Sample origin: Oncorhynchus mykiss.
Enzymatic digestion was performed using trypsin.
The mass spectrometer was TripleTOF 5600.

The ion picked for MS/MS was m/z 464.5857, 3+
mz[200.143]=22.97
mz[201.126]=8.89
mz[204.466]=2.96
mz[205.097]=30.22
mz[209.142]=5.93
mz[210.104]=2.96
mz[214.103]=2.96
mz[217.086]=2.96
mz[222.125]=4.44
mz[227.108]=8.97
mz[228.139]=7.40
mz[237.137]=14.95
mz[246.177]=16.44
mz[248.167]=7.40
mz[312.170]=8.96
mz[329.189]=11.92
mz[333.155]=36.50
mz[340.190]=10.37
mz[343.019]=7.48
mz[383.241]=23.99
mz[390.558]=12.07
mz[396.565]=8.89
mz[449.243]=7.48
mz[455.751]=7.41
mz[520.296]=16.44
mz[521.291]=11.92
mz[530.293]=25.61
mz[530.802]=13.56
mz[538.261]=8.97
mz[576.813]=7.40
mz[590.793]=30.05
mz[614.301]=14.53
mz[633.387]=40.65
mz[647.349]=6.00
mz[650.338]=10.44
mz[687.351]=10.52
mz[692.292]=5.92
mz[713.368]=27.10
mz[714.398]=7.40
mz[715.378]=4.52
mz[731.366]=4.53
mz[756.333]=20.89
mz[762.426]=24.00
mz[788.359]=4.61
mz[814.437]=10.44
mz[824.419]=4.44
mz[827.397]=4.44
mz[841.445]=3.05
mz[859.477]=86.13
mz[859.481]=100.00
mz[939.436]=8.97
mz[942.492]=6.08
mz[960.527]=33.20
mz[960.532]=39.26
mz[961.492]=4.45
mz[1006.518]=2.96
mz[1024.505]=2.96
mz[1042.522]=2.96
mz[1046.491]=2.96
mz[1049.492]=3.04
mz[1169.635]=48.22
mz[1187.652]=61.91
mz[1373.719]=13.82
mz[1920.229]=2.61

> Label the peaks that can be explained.
205.10 [b2], 209.14 [HV-CO internal], 237.14 [HV internal], 246.18 [y2], 333.16 [b3], 383.24 [y3], 520.30 [y4], 521.29 [y9-H2O++], 614.30 [PELHH internal], 633.39 [y5], 713.37 [PELHHV internal], 762.43 [y6], 859.48 [y7], 960.53 [y8], 1169.64 [y10-H2O], 1187.65 [y10]

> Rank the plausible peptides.
1. GFQVTPELHHVK	very high